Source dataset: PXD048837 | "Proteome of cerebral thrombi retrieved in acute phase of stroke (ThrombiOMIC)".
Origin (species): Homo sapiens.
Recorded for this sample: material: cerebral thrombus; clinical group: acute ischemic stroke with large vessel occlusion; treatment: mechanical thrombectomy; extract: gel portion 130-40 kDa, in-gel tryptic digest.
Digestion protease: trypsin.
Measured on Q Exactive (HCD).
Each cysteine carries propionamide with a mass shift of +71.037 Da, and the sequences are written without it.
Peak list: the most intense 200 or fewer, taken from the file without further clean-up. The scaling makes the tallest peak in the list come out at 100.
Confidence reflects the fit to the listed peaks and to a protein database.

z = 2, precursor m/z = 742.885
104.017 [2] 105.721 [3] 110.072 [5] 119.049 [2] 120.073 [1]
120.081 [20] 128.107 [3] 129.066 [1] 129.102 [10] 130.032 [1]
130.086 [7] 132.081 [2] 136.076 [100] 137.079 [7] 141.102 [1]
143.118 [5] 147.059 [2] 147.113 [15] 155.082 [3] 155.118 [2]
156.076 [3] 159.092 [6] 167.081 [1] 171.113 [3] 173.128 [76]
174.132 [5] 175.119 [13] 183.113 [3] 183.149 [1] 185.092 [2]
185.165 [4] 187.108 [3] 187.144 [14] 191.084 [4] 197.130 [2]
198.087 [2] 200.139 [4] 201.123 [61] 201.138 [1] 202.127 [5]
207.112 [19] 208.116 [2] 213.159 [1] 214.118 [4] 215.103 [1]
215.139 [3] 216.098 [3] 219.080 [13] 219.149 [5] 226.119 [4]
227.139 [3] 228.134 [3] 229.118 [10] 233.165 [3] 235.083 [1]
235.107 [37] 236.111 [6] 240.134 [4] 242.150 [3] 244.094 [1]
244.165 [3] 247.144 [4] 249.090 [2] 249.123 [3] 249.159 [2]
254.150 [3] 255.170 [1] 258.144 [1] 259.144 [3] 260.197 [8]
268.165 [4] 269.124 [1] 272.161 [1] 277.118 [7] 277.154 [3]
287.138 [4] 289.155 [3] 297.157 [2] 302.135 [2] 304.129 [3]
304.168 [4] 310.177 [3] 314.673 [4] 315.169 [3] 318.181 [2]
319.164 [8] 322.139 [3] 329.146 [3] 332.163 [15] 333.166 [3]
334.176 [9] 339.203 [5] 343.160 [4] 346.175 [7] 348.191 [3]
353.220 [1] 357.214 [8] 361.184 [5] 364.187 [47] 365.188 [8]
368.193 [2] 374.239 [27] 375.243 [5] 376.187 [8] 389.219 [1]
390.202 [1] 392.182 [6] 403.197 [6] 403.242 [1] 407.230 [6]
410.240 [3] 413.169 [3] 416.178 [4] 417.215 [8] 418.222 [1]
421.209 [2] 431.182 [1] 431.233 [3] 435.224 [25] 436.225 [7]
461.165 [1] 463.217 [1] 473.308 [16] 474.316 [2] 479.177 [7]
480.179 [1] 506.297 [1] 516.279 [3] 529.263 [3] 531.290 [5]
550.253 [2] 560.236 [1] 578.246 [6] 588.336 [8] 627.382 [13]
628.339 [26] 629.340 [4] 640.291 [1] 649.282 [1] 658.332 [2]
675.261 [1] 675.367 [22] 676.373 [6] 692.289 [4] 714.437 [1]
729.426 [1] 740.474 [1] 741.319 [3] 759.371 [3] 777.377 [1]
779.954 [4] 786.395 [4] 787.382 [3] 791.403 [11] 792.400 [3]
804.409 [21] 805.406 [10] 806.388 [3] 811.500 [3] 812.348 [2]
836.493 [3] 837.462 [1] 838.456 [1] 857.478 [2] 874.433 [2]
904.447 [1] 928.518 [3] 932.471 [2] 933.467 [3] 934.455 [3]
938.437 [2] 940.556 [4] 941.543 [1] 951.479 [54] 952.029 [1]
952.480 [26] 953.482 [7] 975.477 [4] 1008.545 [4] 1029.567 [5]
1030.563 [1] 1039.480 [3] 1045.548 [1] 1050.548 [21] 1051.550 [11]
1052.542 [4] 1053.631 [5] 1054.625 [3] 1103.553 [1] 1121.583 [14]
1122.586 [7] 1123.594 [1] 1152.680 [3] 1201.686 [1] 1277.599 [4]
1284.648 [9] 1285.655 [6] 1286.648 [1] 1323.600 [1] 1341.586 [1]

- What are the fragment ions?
  136.076: Y immonium, 173.128: a2, 201.123: b2, 951.479: y8, 364.187: b3, 235.107: YA internal, 374.239: y3, 952.480: y8 M+1, 435.224: b4, 675.367: y6, 1050.548: y9, 804.409: y7, 120.081: F immonium, 207.112: YA-CO internal, 473.308: y4, 147.113: y1, 1121.583: y10, 1051.550: y9 M+1, 129.102: y1-H2O, 805.406: y7 M+1, 1284.648: y11, 334.176: YAV internal, 260.197: y2, 417.215: b4-H2O, 376.187: VFE internal, 365.188: b3 M+1, 588.336: y5, 357.214: y3-NH3, 346.175: b3-H2O, 137.079: Y immonium M+1, 277.118: FE internal, 130.086: y1-NH3, 1122.586: y10 M+1, 953.482: y8 M+2, 479.177: FESD internal, 436.225: b4 M+1, 236.111: YA internal M+1, 407.230: a4, 676.373: y6 M+1, 1285.655: y11 M+1, 375.243: y3 M+1, 143.118: AV-CO internal, 219.149: VF-CO internal, 202.127: b2 M+1, 174.132: a2 M+1, 200.139: NL-CO internal, 214.118: VN internal, 786.395: y7-H2O, 416.178: SDVN internal, 247.144: VF internal, 934.455: y8-NH3, 183.113: b2-H2O, 249.123: FE-CO internal, 348.191: IYA internal, 933.467: y8-H2O, 516.279: b5-H2O, 787.382: y7-NH3, 171.113: AV internal, 187.108: DV-CO internal, 329.146: DVN internal, 228.134: NL internal, 277.154: IY internal, 208.116: YA-CO internal M+1, 302.135: SDV internal, 249.159: IY-CO internal, 318.181: AVF internal, 474.316: y4 M+1, 418.222: b4-H2O M+1, 1123.594: y10 M+2, 215.103: DV internal, 463.217: VFES internal, 1286.648: y11 M+2, 480.179: FESD internal M+1

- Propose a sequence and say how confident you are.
  SIYAVFESDVNLK
Confidence: firm, 99%
Competing matches: none

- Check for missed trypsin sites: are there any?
  None.

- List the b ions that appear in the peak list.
  b2, b3 and b4.